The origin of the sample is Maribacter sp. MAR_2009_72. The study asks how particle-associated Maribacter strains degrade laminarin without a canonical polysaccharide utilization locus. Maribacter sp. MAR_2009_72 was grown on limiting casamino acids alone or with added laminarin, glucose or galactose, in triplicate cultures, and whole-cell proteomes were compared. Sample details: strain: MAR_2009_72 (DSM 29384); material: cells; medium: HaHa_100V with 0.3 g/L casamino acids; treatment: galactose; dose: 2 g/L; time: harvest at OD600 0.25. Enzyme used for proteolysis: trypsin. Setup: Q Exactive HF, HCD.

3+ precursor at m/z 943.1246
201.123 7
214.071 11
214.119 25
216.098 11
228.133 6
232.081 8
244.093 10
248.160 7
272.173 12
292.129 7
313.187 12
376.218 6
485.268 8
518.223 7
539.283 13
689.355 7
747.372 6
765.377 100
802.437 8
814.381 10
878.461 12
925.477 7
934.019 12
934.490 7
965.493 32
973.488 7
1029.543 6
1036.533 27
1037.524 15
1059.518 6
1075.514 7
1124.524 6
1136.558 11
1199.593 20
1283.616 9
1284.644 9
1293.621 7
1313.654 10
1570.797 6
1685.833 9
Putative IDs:
#1 VNVMYAGYLMDGSLFDSNYVEIAKK	90%
Calculated mass: 2826.3608 Da | Precursor error: -3.1 ppm | Explained intensity: 23% | Bond coverage: 7 of 24 | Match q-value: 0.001 | Order not fixed by the main ion series: V1-N2, M4-A6, G7-Y8, L9-M10, G12-L14, F15-K25
Assignments:
1313.654 y11
1570.797 y14
1685.833 y15
965.493 y17²⁺
1075.514 y19²⁺
214.119 b2
313.187 b3
1124.524 b10-H2O
292.129 internal YAG
Likely interfering peptide: KNEISVNTSYFTNEYASLPEYQTK, charge 3, m/z 942.79; its peaks: y2 248.160, y3 376.218, b4 485.268, y4 539.283, y6 765.377, y7 878.461, b9 973.488, y9 1036.533, b10 1136.558, y10 1199.593, b11 1283.616